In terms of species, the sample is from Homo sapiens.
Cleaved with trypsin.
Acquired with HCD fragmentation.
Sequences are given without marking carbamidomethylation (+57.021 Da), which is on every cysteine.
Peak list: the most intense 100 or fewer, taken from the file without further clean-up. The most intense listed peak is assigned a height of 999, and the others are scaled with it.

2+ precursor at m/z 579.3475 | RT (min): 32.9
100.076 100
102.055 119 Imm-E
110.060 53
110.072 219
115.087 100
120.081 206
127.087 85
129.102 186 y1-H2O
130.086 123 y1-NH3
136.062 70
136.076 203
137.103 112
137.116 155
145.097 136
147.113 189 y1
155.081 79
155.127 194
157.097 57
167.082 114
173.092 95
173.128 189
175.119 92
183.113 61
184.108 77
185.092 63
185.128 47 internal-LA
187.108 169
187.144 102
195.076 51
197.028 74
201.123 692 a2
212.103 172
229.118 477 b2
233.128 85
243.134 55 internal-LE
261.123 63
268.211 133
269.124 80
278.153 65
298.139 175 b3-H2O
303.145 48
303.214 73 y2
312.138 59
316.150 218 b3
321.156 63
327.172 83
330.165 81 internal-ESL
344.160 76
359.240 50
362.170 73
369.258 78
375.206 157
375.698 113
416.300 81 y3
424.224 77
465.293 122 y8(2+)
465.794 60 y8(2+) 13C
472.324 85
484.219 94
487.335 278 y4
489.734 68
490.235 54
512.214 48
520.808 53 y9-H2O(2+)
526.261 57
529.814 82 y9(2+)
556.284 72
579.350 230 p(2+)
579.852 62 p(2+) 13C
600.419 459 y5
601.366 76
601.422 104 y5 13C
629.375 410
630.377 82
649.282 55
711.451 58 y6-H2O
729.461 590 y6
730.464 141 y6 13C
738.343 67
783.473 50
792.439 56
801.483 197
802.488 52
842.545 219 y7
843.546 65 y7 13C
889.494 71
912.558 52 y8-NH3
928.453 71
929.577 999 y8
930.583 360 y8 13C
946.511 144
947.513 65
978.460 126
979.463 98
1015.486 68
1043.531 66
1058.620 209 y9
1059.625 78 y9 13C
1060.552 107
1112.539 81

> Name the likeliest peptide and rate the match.
VESLELAIRK - 0.99

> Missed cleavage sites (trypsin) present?
1, located after R9.